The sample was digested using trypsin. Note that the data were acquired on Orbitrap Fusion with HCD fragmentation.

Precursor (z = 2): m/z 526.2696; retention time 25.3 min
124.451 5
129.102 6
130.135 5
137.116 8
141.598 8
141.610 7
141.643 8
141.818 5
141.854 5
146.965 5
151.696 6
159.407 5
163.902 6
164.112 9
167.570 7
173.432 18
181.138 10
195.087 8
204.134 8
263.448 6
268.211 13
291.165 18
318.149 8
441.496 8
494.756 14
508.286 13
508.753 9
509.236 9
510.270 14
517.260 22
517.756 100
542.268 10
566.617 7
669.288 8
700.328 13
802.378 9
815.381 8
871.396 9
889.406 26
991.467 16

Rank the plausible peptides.
R(+6)SYESANGR(+6)
Certainty: very high, 99%
Other contenders: nothing close

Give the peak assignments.
mz,ion
181.14,y1
510.27,y5
802.38,y7
889.41,y8
542.27,b4
700.33,b6
871.40,b8
164.11,y1-NH3
517.26,parent-H2O++
517.76,parent-NH3++